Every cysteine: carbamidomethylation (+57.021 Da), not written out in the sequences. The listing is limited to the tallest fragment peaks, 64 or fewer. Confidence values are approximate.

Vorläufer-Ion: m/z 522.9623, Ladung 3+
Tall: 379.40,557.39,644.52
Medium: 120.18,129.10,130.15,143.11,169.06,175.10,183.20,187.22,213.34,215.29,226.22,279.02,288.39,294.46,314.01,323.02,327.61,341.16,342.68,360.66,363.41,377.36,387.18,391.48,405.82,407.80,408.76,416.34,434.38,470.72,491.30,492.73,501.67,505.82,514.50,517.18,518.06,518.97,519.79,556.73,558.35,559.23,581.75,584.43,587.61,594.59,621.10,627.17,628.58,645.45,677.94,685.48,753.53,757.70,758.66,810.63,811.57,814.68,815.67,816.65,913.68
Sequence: RDDIGPVGLGGNKLR - 99%
Modified residues: none; Formula: C66H115N23O21; Calculated mass: 1565.8638 Da; Bonds covered: 9 of 14; Neutral mass: 1565.865 Da; Order not shown by the fragments: R1-G5, G11-N12
Annotated peaks: 129.10 -> a1, 175.10 -> y1, 288.39 -> y2, 294.46 -> y5^2+, 323.02 -> y6^2+, 377.36 -> b7^2+, 379.40 -> y7^2+, 405.82 -> b8^2+, 407.80 -> y8^2+, 416.34 -> y3, 517.18 -> prec-18^3+, 557.39 -> b5, 558.35 -> b5 isotope, 587.61 -> y5, 644.52 -> y6, 645.45 -> y6 isotope, 753.53 -> b7, 810.63 -> b8, 811.57 -> b8 isotope, 814.68 -> y8, 815.67 -> y8 isotope, 913.68 -> y9

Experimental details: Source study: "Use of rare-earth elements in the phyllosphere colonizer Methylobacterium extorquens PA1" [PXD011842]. The sample is from Methylorubrum extorquens PA1. Sample conditions: strain: PA1; material: bacterial cells. The proteins were cleaved with trypsin. Acquisition: HCD on Orbitrap Fusion. Fragment tolerance: 0.5 m/z.